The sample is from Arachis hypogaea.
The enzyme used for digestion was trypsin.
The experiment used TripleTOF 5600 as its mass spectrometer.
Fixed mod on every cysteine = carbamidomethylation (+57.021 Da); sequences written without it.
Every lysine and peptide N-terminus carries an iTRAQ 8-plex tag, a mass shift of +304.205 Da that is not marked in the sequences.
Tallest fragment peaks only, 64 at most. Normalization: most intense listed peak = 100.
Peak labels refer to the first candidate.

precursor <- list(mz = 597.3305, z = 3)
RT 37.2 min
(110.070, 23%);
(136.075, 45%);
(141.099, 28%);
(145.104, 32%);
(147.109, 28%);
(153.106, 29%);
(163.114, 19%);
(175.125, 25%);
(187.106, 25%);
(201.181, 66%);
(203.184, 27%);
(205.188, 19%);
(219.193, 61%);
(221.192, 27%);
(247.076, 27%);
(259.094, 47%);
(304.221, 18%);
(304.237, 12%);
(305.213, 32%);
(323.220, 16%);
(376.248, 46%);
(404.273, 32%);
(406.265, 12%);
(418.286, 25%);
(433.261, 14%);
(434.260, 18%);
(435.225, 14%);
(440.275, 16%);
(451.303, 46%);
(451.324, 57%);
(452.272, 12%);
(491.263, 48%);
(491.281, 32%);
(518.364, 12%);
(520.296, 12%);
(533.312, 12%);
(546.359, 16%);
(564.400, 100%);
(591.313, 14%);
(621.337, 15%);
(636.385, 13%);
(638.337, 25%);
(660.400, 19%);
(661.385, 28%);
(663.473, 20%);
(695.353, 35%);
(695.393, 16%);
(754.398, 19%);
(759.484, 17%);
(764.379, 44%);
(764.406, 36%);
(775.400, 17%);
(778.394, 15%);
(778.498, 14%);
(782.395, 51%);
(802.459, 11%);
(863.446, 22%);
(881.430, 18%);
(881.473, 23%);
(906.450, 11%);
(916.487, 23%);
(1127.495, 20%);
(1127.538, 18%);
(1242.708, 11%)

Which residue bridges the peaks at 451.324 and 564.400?
It works out to 113.076, which fits leucine or isoleucine (L/I) (residue mass 113.084).

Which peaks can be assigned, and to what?
y1 = 451.324, y2 = 564.400, y3 = 663.473, y4 = 778.498, b1 = 376.248, b2 = 491.281, b3 = 638.337, b4 = 695.353, b5 = 782.395, b6 = 881.473, b8 = 1127.538, b5-H2O = 764.379, b6-H2O = 863.446, cleaved tag = 305.213

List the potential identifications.
ADFGSVMDVLK [near certain, 99%]

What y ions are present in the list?
y1, y2, y3 and y4.

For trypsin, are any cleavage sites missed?
It has none.

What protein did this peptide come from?
threonine synthase (Ahy_B08g094345, A0A444Y8N8), residues 498 to 508.

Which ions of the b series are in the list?
b1, b2, b3, b4, b5, b6 and b8.